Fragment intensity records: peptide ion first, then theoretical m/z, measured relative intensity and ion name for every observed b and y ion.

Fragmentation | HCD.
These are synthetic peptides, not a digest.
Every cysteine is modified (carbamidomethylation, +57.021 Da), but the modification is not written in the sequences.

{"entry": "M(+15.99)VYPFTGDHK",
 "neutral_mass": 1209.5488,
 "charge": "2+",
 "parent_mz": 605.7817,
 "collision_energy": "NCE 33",
 "mz_array": [1063.52, 964.45, 801.39, 704.34, 557.27, 482.73, 456.22, 410.17, 401.20, 399.20, 284.17, 247.11, 147.11],
 "intensity_array": [4, 41, 100, 13, 16, 2, 6, 39, 6, 3, 29, 46, 9],
 "assignment": ["y9", "y8", "y7", "y6", "y5", "y8^2", "y4", "b3", "y7^2", "y3", "y2", "b2", "y1"]}

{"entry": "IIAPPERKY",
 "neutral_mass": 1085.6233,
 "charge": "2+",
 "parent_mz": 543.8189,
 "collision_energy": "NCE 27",
 "mz_array": [973.55, 860.46, 789.43, 692.37, 595.32, 487.28, 466.28, 430.73, 395.22, 346.69, 310.18, 298.21, 227.18, 182.08],
 "intensity_array": [4, 74, 75, 30, 1, 8, 3, 66, 100, 3, 3, 19, 50, 10],
 "assignment": ["y8", "y7", "y6", "y5", "y4", "y8^2", "y3", "y7^2", "y6^2", "y5^2", "y2", "b3", "b2", "y1"]}

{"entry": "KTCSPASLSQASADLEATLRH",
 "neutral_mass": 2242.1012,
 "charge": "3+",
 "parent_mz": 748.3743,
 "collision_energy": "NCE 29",
 "mz_array": [1404.64, 1311.67, 1218.58, 1183.61, 1131.55, 1112.57, 1060.51, 1058.01, 1044.52, 1025.54, 1007.49, 954.50, 932.45, 927.47, 883.96, 845.42, 839.47, 835.43, 799.91, 759.37, 756.39, 732.33, 726.39, 702.82, 699.85, 656.34, 645.31, 645.30, 609.79, 597.35, 592.31, 574.27, 566.28, 556.79, 530.76, 526.31, 513.27, 477.75, 477.21, 466.73, 425.26, 423.21, 420.24, 390.18, 366.67, 363.70, 312.18, 299.18, 230.15, 156.08],
 "intensity_array": [3, 4, 3, 17, 8, 34, 11, 12, 32, 23, 9, 42, 22, 8, 12, 33, 26, 2, 2, 2, 3, 24, 50, 13, 6, 9, 16, 16, 7, 44, 9, 2, 21, 14, 9, 22, 6, 7, 15, 10, 9, 6, 12, 5, 4, 2, 11, 5, 4, 100],
 "assignment": ["b14", "y12", "b12", "y11", "b11", "y10", "b10", "y20^2", "b20^2", "y9", "y19^2", "y8", "b9", "y18^2", "y17^2", "b8", "y7", "y16^2", "y15^2", "b15^2", "y14^2", "b7", "y6", "b14^2", "y13^2", "y12^2", "b13^2", "b6", "b12^2", "y5", "y11^2", "b5", "b11^2", "y10^2", "b10^2", "y4", "y9^2", "y8^2", "b4", "b9^2", "y3", "b8^2", "y7^2", "b3", "b7^2", "y6^2", "y2", "y5^2", "b2", "y1"]}

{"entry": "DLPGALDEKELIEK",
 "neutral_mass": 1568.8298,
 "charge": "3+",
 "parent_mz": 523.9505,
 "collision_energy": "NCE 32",
 "mz_array": [1244.67, 1187.65, 1116.61, 1003.53, 888.50, 759.46, 712.37, 671.37, 631.37, 622.84, 594.33, 558.81, 502.32, 454.23, 444.76, 389.24, 380.23, 326.17, 276.16, 229.12, 147.11],
 "intensity_array": [4, 2, 4, 12, 7, 4, 1, 100, 10, 34, 9, 6, 7, 27, 17, 6, 2, 1, 13, 16, 13],
 "assignment": ["y11", "y10", "y9", "y8", "y7", "y6", "b13^2", "y12^2", "y5", "y11^2", "y10^2", "y9^2", "y4", "b5", "y7^2", "y3", "y6^2", "b3", "y2", "b2", "y1"]}